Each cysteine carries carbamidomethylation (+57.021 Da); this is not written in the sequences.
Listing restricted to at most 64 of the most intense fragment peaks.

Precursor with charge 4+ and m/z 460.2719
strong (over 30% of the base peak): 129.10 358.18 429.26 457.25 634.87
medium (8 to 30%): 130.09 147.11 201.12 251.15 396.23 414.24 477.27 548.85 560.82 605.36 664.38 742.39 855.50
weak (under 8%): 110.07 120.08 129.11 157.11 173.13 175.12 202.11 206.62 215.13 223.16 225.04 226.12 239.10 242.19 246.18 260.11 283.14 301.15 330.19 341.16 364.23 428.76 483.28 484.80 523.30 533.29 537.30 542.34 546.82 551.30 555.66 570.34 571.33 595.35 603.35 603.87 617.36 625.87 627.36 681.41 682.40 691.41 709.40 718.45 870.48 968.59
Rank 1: RSNVLGDKLHIKGSSVK 0.99
Theoretical neutral mass: 1837.0534 Da; Observed mass: 1837.058 Da
Ion assignments: 147.11 -> y1 +K, 246.18 -> y2 +V, 477.27 -> y5 +GSS, 605.36 -> y6 +K, 718.45 -> y7 +I, 855.50 -> y8 +H, 968.59 -> y9 +L, 484.80 -> y9 2+, 548.85 -> y10 2+ +K, 634.87 -> y12 2+ +GD, 691.41 -> y13 2+ +L, 358.18 -> b3 +RSN, 457.25 -> b4 +V, 570.34 -> b5 +L, 627.36 -> b6 +G, 742.39 -> b7 +D, 870.48 -> b8 +K, 560.82 -> b10 2+ +LH, 617.36 -> b11 2+ +I, 681.41 -> b12 2+ +K, 129.10 -> y1-H2O, 130.09 -> y1-NH3, 625.87 -> y12-H2O 2+, 682.40 -> y13-H2O 2+, 341.16 -> b3-NH3, 483.28 -> b9-H2O 2+, 129.11 -> a1, 330.19 -> a3, 429.26 -> a4, 542.34 -> a5, 223.16 -> int. LH-CO, 242.19 -> int. KL, 251.15 -> int. LH, 283.14 -> int. SNV-H2O, 301.15 -> int. SNV, 364.23 -> int. LHI, 414.24 -> int. SNVL, 110.07 -> imm. H

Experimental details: Organism of origin: Homo sapiens. Enzymatic digestion was performed using trypsin. Precursor fragmentation: HCD.